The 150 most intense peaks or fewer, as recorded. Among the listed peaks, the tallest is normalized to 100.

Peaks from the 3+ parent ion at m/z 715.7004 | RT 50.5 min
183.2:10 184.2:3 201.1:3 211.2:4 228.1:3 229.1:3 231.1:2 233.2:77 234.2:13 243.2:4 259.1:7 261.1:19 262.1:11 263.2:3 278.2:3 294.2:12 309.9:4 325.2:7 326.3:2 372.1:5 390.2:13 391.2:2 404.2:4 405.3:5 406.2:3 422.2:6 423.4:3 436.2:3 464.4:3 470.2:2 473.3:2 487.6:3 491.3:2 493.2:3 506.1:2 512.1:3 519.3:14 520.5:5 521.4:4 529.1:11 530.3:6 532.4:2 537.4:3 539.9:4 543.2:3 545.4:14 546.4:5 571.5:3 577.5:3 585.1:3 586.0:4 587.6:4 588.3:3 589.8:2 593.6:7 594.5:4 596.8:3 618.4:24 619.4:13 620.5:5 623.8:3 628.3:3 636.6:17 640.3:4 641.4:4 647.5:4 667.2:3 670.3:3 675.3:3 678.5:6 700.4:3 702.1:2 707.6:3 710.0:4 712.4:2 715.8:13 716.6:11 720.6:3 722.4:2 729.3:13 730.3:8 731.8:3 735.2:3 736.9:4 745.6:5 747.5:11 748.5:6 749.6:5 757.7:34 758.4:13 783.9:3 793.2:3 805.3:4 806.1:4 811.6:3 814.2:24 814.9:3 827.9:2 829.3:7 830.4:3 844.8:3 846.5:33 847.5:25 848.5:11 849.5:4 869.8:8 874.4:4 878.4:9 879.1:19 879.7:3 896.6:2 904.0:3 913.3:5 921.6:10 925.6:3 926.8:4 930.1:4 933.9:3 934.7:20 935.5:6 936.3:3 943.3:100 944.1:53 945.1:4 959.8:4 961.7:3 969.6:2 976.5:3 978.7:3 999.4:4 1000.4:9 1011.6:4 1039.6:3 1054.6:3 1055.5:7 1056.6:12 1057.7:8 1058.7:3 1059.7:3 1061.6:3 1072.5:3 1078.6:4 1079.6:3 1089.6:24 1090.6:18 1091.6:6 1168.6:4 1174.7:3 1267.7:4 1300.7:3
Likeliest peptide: unidentified
Measured neutral mass: 2144.079 Da

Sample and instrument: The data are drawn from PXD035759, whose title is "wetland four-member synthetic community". Recorded for this sample: organism: Ruminiclostridium cellulolyticum + Desulfovibrio vulgaris + Methanospirillum hungatei + Methanosaeta concilii; strain: H10 + Hildenborough + JF-1 + GP6; material: cells (quad-culture cell pellet); medium: modified VM medium with 10 g/L cellulose. Proteolysis: trypsin. These are HCD spectra acquired on LTQ Orbitrap Elite. Fragment tolerance: 0.5 m/z.